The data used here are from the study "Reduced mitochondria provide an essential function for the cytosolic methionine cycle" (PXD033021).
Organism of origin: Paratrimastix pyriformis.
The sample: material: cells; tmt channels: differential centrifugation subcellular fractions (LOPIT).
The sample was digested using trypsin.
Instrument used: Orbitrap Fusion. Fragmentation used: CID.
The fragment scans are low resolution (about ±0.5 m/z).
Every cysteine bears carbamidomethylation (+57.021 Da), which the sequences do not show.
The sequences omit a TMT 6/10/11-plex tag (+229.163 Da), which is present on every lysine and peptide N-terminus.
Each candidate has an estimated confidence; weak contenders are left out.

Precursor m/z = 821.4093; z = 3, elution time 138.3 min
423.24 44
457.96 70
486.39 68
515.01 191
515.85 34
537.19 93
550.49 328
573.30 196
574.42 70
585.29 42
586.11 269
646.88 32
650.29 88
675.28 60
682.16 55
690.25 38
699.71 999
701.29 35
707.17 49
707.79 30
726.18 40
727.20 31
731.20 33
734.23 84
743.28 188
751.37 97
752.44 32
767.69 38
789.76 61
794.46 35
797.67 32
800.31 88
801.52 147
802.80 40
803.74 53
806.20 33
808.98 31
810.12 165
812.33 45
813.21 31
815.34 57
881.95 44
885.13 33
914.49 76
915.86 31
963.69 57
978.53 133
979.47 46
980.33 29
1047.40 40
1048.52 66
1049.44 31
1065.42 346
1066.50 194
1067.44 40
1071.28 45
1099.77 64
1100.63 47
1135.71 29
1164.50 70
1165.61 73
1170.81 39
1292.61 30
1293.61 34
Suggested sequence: MVIPMLGGAAQVSYDYNTM[+15.9949]R
Estimated probability: 0.99
Molecular formula: C104[13C]4H173N26[15N]O32S3; Theoretical neutral mass: 2461.2007 Da; Matched intensity: 67%; Protein match: Dolichyl-diphosphooligosaccharide--protein glycosyltransferase subunit 1 (PAPYR_1777, A0ABQ8UTC9); Residues: 452-471; Species: Paratrimastix pyriformis; Measured neutral mass: 2461.206 Da
Annotated peaks: y3 423.24, b8 2+ 515.01, y4 537.19, b9 2+ 550.49, b3 573.30, b3 iso1 574.42, b10 2+ 586.11, y10 2+ 646.88, b11 2+ 650.29, b12 2+ 699.71, b13-H2O 2+ 734.23, b13 2+ 743.28, b5 801.52, y6 815.34, b6 914.49, y7 978.53, y7 iso1 979.47, y8-H2O 1047.40, y8 1065.42, y8 iso1 1066.50, b9 1099.77, b9 iso1 1100.63, y9 1164.50, b10 1170.81, y10 1292.61